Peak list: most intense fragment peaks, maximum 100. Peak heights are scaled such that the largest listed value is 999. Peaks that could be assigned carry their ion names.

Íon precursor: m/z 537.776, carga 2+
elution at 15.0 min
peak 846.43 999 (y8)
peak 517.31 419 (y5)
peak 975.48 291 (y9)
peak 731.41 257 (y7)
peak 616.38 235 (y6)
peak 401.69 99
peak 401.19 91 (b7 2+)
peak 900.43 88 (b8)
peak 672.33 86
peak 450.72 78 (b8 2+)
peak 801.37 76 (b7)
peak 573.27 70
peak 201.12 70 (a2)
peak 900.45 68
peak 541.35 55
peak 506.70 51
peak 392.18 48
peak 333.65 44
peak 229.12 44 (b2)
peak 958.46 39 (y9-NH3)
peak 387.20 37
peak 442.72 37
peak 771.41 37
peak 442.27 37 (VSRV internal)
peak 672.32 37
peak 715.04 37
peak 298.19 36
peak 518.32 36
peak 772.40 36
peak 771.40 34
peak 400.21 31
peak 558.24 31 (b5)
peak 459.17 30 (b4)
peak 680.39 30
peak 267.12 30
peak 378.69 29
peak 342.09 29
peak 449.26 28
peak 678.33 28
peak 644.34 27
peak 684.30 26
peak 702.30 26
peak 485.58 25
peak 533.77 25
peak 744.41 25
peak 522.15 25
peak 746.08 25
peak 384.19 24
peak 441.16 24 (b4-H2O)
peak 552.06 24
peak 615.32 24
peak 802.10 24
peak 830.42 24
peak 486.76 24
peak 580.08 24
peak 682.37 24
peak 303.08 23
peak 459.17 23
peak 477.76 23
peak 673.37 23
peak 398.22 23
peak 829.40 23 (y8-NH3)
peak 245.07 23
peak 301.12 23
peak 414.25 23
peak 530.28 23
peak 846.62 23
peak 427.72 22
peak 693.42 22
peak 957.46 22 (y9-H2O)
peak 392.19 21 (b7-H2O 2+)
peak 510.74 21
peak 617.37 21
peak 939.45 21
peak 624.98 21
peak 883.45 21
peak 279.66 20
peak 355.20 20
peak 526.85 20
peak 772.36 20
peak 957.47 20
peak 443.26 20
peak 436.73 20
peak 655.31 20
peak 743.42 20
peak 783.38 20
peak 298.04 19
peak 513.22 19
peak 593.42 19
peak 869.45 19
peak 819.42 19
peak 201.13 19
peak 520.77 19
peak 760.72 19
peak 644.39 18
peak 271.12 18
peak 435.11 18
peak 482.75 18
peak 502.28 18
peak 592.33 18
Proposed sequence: VEDDVSRVVG
Certainty: high
Mods: none | Calculated monoisotopic mass: 1073.5353 Da | Share of listed intensity explained: 56% | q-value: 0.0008 | Protein's organism: Mus musculus | Precursor neutral mass: 1073.537 Da

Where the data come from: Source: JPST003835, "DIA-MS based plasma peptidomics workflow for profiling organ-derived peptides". Sampled organism(s): Mus musculus. Sample conditions: material: pancreas; extract: endogenous peptide extract. Protease: none. Instrument of acquisition: timsTOF HT.